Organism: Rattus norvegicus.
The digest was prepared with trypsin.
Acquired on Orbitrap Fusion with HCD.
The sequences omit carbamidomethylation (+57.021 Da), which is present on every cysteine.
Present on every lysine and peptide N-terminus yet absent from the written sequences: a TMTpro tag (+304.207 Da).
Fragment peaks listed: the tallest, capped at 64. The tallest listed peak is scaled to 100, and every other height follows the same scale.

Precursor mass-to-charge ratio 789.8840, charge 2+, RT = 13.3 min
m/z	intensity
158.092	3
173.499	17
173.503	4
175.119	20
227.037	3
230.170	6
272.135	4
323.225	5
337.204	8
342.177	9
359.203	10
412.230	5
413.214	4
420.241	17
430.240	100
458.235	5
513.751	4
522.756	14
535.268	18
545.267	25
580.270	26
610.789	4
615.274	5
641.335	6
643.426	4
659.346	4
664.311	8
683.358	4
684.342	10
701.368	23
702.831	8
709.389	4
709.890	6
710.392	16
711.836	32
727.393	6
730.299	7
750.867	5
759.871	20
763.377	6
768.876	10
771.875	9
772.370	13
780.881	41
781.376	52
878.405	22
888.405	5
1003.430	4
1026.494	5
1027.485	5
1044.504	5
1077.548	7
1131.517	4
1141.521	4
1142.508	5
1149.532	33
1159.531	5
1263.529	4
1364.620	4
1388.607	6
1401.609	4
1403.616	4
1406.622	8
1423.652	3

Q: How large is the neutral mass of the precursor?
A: 1577.753 Da, where the mass equals 2 times (m/z − 1.00728).

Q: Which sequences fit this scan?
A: DDEVDRDAPSR, 0.99

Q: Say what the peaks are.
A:
158.092 → y1-NH3
175.119 → y1
272.135 → internal DR
342.177 → y3-NH3
359.203 → y3
412.230 → y4-H2O
413.214 → y4-NH3
420.241 → b1
430.240 → y4
458.235 → y8²⁺
513.751 → y9-H2O²⁺
522.756 → y9²⁺
535.268 → b2
545.267 → y5
580.270 → y10²⁺
610.789 → b8²⁺
664.311 → b3
683.358 → y6-H2O
684.342 → y6-NH3
701.368 → y6
702.831 → b10²⁺
763.377 → b4
780.881 → prec-H2O²⁺
781.376 → prec-NH3²⁺
878.405 → b5
1026.494 → y9-H2O
1027.485 → y9-NH3
1044.504 → y9
1131.517 → b7-H2O
1141.521 → y10-H2O
1142.508 → y10-NH3
1149.532 → b7
1159.531 → y10

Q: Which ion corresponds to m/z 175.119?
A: For m/z 175.119, the assignment is y1: the last residue (R), charge 1+.

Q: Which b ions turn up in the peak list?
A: b1, b2, b3, b4, b5, b7, b8 and b10.

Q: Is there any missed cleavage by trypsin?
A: 1 in total, after R6.

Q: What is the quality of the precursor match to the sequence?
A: The calculated value is m/z 789.8876, and the resulting error is -4.5 ppm.